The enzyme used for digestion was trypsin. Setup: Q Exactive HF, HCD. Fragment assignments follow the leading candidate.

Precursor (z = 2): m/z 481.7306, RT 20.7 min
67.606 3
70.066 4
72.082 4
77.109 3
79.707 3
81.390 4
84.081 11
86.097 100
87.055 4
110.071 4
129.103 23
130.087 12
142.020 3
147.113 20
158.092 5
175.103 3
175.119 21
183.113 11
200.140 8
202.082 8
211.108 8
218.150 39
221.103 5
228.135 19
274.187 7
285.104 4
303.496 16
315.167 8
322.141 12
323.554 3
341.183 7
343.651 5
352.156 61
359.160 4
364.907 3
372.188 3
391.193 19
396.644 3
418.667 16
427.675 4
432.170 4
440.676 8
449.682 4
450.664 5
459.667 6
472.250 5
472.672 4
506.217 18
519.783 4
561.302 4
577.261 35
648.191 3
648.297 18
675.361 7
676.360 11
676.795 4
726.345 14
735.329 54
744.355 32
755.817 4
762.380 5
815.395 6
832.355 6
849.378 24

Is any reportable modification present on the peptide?
None.

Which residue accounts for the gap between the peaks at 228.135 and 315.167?
The gap amounts to 87.032; the matching residue is serine (S) at residue mass 87.032.

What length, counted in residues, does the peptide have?
Residues: 9.

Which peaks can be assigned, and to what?
86.097	imm L/I
87.055	imm N
158.092	y1-NH3
175.119	y1
200.140	a2
202.082	internal NS
211.108	b2-NH3
228.135	b2
315.167	b3
359.160	y7-H2O^2
391.193	y3
506.217	y4
577.261	y5
648.297	y6
735.329	y7
832.355	y8-NH3
849.378	y8

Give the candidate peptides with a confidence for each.
INSAADSER [very strong, 99%]

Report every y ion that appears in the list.
y1, y3, y4, y5, y6, y7 and y8.

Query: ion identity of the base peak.
The ion observed at m/z 86.097 is imm L/I. It represents the immonium ion of leucine or isoleucine.

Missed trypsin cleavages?
No missed sites.

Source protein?
Replication protein A 70 kDa DNA-binding subunit (RPA1, Q24492), residues 33 to 41.